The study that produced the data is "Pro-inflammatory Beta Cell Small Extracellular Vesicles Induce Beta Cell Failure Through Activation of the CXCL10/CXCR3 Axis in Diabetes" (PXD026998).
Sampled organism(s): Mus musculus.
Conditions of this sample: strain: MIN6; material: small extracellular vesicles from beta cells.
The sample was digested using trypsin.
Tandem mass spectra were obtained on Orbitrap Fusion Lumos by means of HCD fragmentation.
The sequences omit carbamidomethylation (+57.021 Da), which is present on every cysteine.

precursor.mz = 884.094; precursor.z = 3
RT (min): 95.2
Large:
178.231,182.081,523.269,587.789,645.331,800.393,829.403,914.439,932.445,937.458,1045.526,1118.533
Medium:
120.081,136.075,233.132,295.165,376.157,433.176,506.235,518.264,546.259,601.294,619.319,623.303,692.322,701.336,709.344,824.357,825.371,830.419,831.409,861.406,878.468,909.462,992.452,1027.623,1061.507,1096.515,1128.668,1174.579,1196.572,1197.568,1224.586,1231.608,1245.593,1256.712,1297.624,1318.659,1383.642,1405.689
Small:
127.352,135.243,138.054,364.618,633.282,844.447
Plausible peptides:
- M[+15.9949]LDGIVTDAIEASSIGFNPGHVDIY (very strong)
Modifications: oxidation on M1; Chemical formula: C117H180N28O40S; Monoisotopic mass: 2649.2632 Da; Intensity explained: 53%; Bonds covered: 17 of 24; Protein: Neuroendocrine convertase 1 (Pcsk1, P63239); Residues: 240-264; Organism: Mus musculus; Termini: one end was not made by the enzyme
Assignments:
F immonium 120.08
Y immonium 136.08
y1 182.08
a2 233.13
y2 295.17
b3 376.16
b4 433.18
internal PGHVD 506.24
a5 518.26
b5 546.26
internal PGHVDI 619.32
b6 645.33
y7 800.39
b8 861.41
y8 914.44
b9 932.45
b10 1045.53
y9 1061.51
y10 1118.53
b11 1174.58
y11 1231.61
b12 1245.59
y12 1318.66
y13 1405.69